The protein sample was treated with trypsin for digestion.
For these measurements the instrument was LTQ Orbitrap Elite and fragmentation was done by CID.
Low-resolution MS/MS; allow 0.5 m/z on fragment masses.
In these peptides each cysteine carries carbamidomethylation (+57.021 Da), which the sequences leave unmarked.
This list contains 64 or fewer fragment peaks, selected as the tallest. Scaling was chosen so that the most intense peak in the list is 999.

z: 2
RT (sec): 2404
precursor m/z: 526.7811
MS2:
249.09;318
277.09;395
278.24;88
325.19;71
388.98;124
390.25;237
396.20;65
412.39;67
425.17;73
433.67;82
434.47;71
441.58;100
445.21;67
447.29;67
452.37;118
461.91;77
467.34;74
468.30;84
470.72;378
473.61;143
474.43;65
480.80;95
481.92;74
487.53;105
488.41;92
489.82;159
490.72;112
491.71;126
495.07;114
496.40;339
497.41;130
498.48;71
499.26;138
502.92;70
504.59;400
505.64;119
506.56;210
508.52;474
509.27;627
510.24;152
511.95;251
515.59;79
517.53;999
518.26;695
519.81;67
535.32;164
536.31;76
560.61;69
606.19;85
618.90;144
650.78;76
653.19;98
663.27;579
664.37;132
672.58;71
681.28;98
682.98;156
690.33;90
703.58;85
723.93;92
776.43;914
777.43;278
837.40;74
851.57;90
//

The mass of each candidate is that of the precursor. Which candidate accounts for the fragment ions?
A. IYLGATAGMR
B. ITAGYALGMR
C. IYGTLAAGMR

A, namely IYLGATAGMR.

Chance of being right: 98%
Fragment ions: a2 = 249.09, b2 = 277.09, b3 = 390.25, b4 = 447.29, y9^2+ = 470.72, precursor-H2O^2+ = 517.53, y5 = 535.32, y5 isotope = 536.31, y6 = 606.19, y7 = 663.27, y7 isotope = 664.37, b7 = 690.33, y8 = 776.43, y8 isotope = 777.43